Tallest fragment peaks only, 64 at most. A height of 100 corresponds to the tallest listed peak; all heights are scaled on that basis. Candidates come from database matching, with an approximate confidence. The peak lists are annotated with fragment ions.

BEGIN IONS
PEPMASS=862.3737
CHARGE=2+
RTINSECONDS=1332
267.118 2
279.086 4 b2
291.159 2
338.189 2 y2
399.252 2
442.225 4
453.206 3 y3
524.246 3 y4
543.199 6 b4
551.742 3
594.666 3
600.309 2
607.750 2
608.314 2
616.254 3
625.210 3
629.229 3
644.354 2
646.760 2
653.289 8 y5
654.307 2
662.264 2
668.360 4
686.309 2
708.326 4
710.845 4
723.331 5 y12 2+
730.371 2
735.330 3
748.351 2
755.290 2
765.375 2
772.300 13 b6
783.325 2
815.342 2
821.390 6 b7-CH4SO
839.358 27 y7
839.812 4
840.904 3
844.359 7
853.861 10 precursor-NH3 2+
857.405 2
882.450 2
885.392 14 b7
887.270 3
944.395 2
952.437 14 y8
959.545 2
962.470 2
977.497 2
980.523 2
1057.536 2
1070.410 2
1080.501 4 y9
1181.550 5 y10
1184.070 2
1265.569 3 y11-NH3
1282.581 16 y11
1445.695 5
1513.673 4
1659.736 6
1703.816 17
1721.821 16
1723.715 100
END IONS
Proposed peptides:
1. M[Oxidation]MYTTQLGEEADYR (0.65)
2. MM[Oxidation]YTTQLGEEADYR (0.35)
Same sequence; the site is what is uncertain.

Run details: Source organism: Phytophthora nicotianae. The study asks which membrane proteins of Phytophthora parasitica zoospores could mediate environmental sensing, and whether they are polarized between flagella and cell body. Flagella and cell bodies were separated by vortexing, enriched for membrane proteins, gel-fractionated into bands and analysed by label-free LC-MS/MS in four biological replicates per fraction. The sample: material: zoospore flagella membrane fraction; time: zoospore stage; medium: V8 liquid medium, then 2% water agar for 7 days, zoospores released in water; extract: membrane-enriched (Mem-PER), SDS-PAGE gel band in-gel tryptic digest. Digestion protease: trypsin. These spectra were measured on timsTOF Pro.